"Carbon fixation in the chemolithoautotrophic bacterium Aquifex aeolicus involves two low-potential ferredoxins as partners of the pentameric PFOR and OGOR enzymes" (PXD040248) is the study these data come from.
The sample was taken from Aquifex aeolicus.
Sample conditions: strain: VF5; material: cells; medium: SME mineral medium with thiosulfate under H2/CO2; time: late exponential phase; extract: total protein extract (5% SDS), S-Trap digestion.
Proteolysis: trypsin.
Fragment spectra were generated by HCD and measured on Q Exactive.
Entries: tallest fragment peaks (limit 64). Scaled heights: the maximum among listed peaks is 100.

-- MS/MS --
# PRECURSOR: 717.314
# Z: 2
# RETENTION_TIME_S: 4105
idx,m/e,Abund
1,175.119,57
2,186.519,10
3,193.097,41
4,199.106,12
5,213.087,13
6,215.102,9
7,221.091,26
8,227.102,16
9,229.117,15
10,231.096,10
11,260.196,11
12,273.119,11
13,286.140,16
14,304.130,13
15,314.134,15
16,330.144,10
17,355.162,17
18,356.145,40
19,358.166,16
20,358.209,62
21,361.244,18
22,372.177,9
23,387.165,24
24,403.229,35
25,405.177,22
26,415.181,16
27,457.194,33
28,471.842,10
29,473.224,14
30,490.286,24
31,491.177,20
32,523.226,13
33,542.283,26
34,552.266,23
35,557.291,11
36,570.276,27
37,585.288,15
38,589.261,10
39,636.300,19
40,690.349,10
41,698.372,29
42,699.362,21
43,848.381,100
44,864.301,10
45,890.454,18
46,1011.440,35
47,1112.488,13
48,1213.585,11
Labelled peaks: y3 +PNK (358.209); y5 +YD (636.300); y7 +PD (848.381); y8 +Y (1011.440); y9 +T (1112.488); b2 +GY (221.091); b3-H2O (304.130); b4-H2O (405.177); a2 (193.097); int. PDYD (491.177)
Rank 1: GYTTYPDYDPNK
Probability: 0.99
Intensity explained: 34% | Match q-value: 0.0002 | Source protein: Penicillin binding protein 2 (pbpA2, O66831) | Protein positions: 282-293 | Species: Aquifex aeolicus | Observed mass: 1432.613 Da